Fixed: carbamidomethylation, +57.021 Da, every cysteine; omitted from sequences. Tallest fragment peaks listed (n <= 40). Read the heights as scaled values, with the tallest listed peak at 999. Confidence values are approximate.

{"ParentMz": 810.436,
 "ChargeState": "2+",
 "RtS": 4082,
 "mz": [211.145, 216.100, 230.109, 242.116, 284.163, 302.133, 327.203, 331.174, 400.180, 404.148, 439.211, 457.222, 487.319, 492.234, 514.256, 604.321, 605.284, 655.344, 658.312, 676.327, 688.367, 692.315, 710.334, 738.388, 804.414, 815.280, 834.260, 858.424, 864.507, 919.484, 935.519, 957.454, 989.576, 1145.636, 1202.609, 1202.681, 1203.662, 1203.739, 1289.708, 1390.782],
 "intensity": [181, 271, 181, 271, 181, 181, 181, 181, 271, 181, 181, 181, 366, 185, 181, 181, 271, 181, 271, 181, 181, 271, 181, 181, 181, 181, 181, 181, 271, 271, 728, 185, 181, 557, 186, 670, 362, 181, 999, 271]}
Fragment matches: [(487.319, "y4"), (935.519, "y8"), (1145.636, "y10 +PI"), (1202.681, "y11 +G"), (1289.708, "y12 +S"), (1390.782, "y13 +T"), (230.109, "b3 +SAA"), (400.180, "b5-H2O"), (738.388, "b9-H2O"), (302.133, "int. AET")]
Putative IDs: {"SAATSGPIAETFNIIK": 0.90}
Modified residues: none
Molecular formula: C72H118N18O24
Calculated mass: 1618.8566 Da
Share of listed intensity explained: 41%
Cleavages seen: 6 of 15
Source protein: Hydroxysteroid dehydrogenase-like protein 2 (hsdl2, A0A8K9WQH6)
Residues: 322-337
Protein's organism: Oncorhynchus mykiss
Observed mass: 1618.857 Da
Residues the ladder does not order: S1-A3, P7-I8, A9-F12, N13-K16

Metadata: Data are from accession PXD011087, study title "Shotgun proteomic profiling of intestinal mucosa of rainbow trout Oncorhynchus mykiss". The sample under study is from Oncorhynchus mykiss. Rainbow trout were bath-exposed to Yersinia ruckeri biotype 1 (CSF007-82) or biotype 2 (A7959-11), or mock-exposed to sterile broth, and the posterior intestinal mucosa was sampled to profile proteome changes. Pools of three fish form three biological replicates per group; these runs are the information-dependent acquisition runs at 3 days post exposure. Experimental condition: material: posterior intestinal mucosa; treatment: Yersinia ruckeri biotype 1 (CSF007-82) bath exposure; time: 3 days post exposure; extract: FASP tryptic digest. Proteins were digested with trypsin. Data were collected on TripleTOF 5600.